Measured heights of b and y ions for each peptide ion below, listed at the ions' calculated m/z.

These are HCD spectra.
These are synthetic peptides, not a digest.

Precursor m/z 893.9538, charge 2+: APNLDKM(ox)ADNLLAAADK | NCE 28
147.113  36 = y1, 169.097  19 = b2, 262.140  60 = y2, 283.140  40 = b3, 333.177  79 = y3, 396.224  40 = b4,
404.214  96 = y4, 475.251  100 = y5, 511.251  77 = b5, 543.748  13 = b10 2+, 588.335  38 = y6, 600.290  47 = b11 2+,
638.832  15 = y12 2+, 639.346  36 = b6, 656.832  15 = b12 2+, 692.350  36 = b13 2+, 696.345  11 = y13 2+, 701.419  13 = y7,
727.869  15 = b14 2+, 752.887  21 = y14 2+, 763.388  6 = b15 2+, 786.381  13 = b7, 809.909  45 = y15 2+, 815.462  55 = y8,
820.901  21 = b16 2+, 857.419  17 = b8, 858.435  94 = y16 2+, 930.489  23 = y9, 972.445  30 = b9, 1001.526  47 = y10,
1086.488  13 = b10, 1148.562  49 = y11, 1199.573  26 = b11, 1276.657  40 = y12, 1312.657  32 = b12, 1383.694  26 = b13,
1391.683  47 = y13, 1454.731  21 = b14, 1504.768  13 = y14, 1525.768  15 = b15, 1618.811  15 = y15, 1640.795  13 = b16

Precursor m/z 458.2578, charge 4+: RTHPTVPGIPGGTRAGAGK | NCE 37
147.113  10 = y1, 198.111  3 = b3 2+, 204.134  4 = y2, 246.638  2 = b4 2+, 258.156  3 = b2, 280.169  4 = y6 2+,
291.163  2 = y10 3+, 297.161  18 = b5 2+, 346.696  2 = b6 2+, 380.216  6 = y13 3+, 387.714  7 = y9 2+, 395.215  68 = b3,
403.230  2 = y5, 423.733  6 = b8 2+, 436.241  85 = y10 2+, 492.783  3 = y11 2+, 569.820  5 = y13 2+, 593.315  8 = b5,
660.379  2 = y7, 692.384  14 = b6, 717.400  8 = y8, 718.404  2 = y16 2+, 774.422  29 = y9, 846.458  11 = b8,
871.474  100 = y10, 1041.580  6 = y12

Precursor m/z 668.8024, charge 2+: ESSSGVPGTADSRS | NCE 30
217.082  2 = b2, 349.183  7 = y3, 395.688  9 = y8 2+, 448.167  4 = b5, 464.210  1 = y4, 535.247  1 = y5,
547.236  5 = b6, 636.295  1 = y6, 693.316  3 = y7, 790.369  100 = y8, 889.437  2 = y9, 946.459  4 = y10,
1033.491  3 = y11, 1120.523  2 = y12

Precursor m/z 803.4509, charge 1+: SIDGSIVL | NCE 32
201.123  100 = b2, 231.170  24 = y2, 316.150  45 = b3, 373.172  91 = b4, 460.204  82 = b5, 573.288  21 = b6

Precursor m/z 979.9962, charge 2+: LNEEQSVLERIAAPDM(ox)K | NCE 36
147.113  15 = y1, 228.134  57 = b2, 294.148  100 = y2, 357.177  37 = b3, 409.175  15 = y3, 486.219  18 = b4,
506.228  96 = y4, 577.265  25 = y5, 648.302  9 = y6, 701.310  7 = b6, 800.378  2 = b7, 801.911  3 = y14 2+,
917.487  10 = y8, 923.454  3 = y16 2+, 1046.530  12 = y9, 1159.614  25 = y10, 1198.606  24 = b10, 1258.682  10 = y11,
1311.690  10 = b11, 1345.714  16 = y12, 1382.727  36 = b12, 1453.765  67 = b13, 1473.773  3 = y13, 1665.844  29 = b15

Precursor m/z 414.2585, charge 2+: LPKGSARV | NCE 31
118.086  3 = y1, 211.144  5 = b2, 309.190  27 = y6 2+, 339.239  2 = b3, 345.224  1 = y3, 357.716  97 = y7 2+,
432.257  4 = y4, 489.278  100 = y5, 617.373  69 = y6, 714.426  28 = y7

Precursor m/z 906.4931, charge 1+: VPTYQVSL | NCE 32
197.128  12 = b2, 219.134  6 = y2, 298.176  19 = b3, 446.261  4 = y4, 461.239  20 = b4, 589.298  100 = b5,
609.324  4 = y5, 688.366  32 = b6, 775.398  5 = b7, 807.425  12 = y7

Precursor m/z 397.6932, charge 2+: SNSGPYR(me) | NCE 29
189.135  39 = y1, 202.082  47 = b2, 253.640  1 = y4 2+, 289.114  4 = b3, 352.198  12 = y2, 449.251  83 = y3,
506.272  64 = y4, 593.304  100 = y5, 707.347  2 = y6

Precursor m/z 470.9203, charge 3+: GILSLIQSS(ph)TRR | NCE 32
171.113  89 = b2, 175.119  100 = y1, 284.197  19 = b3, 371.229  23 = b4, 432.268  21 = y3, 464.224  21 = y7 2+,
520.766  11 = y8 2+, 564.282  22 = y9 2+, 620.824  17 = y10 2+, 686.298  9 = y5, 814.357  18 = y6, 927.441  7 = y7

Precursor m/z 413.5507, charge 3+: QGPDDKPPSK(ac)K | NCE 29
147.113  11 = y1, 186.087  7 = b2, 251.155  7 = y4 2+, 299.682  74 = y5 2+, 317.218  12 = y2, 363.729  11 = y6 2+,
404.250  17 = y3, 421.243  9 = y7 2+, 478.756  23 = y8 2+, 501.303  80 = y4, 527.282  16 = y9 2+, 555.793  16 = y10 2+,
598.356  100 = y5, 726.451  6 = y6, 841.478  4 = y7, 956.505  4 = y8

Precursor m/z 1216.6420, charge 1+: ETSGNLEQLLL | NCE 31
489.194  34 = b5, 602.278  64 = b6, 731.321  57 = b7, 859.379  100 = b8, 972.463  59 = b9, 1085.547  36 = b10

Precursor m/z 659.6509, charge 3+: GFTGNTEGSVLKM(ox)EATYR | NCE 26
175.119  1 = y1, 205.097  23 = b2, 306.145  12 = b3, 393.676  2 = y6 2+, 439.230  2 = y3, 457.724  5 = y7 2+,
510.267  4 = y4, 514.266  4 = y8 2+, 563.800  2 = y9 2+, 607.316  2 = y10 2+, 635.827  18 = y11 2+, 639.310  7 = y5,
700.348  17 = y12 2+, 750.872  28 = y13 2+, 786.345  8 = y6, 807.893  24 = y14 2+, 836.404  74 = y15 2+, 886.928  100 = y16 2+,
914.440  4 = y7, 1027.524  3 = y8, 1270.646  2 = y11